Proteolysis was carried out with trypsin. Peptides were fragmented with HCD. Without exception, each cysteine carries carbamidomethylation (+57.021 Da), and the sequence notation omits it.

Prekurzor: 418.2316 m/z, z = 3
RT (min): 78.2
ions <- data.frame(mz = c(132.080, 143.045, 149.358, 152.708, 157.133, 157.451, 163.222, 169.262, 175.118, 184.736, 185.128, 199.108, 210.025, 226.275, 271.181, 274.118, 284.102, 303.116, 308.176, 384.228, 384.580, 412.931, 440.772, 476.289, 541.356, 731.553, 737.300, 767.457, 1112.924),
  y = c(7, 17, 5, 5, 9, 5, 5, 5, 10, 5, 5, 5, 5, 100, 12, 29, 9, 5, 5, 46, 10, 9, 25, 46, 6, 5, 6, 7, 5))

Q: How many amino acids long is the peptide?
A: Peptide length = 10 residues.

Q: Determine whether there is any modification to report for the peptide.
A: Negative.

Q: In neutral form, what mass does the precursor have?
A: 1251.673 Da, found by subtracting 1.00728 from the m/z and multiplying the difference by 3.

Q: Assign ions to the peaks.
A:
* 157.133 = internal AL-28
* 175.118 = y(1)
* 185.128 = internal AL
* 271.181 = y(4)(2+)
* 274.118 = a(2)
* 284.102 = b(2)-18
* 384.228 = y(6)(2+)
* 440.772 = y(7)(2+)
* 476.289 = y(8)(2+)
* 541.356 = y(4)
* 767.457 = y(6)

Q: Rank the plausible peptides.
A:
1) DWALPEPLRR 99%

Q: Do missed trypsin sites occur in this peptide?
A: 1, on the C-terminal side of R9.

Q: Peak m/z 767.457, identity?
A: That's y(6) at m/z 767.457, in other words the last 6 residues (PEPLRR), charge 1+.

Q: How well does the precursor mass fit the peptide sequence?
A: +0.5 ppm, based on a calculated m/z of 418.2314.

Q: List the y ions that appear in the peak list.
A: y1, y4, y6, y7 and y8.